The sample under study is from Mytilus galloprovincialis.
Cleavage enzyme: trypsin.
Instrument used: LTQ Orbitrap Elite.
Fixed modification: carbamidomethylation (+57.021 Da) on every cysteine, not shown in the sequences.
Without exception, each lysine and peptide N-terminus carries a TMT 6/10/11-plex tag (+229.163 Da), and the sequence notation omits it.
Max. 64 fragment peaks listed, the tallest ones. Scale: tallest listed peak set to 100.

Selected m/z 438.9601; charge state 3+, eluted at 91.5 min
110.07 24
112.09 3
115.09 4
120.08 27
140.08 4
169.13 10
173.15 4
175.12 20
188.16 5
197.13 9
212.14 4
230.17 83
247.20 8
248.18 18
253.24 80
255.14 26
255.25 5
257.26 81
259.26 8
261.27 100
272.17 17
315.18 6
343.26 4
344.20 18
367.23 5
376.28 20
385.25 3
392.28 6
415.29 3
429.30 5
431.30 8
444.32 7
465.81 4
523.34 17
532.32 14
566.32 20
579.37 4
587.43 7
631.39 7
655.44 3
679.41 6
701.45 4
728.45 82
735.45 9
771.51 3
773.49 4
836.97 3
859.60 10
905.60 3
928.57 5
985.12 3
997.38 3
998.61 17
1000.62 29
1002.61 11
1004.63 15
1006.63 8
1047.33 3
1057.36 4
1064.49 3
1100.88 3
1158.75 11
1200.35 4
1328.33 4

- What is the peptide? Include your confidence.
  - KPVFLPR (prob. 99%)

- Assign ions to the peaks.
  immonium R-17: 112.09
immonium F: 120.08
y1: 175.12
cleaved tag: 230.17
y2-17: 255.14
y2: 272.17
internal PVF: 344.20
y3: 385.25
b3^2: 392.28
b4^2: 465.81
y4: 532.32
b1: 587.43
y5: 631.39
y6: 728.45

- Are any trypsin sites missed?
  Missed cleavages: none.

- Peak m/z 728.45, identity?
  Ion: y6. m/z: 728.45. Corresponds to the last 6 residues (PVFLPR), charge 1+.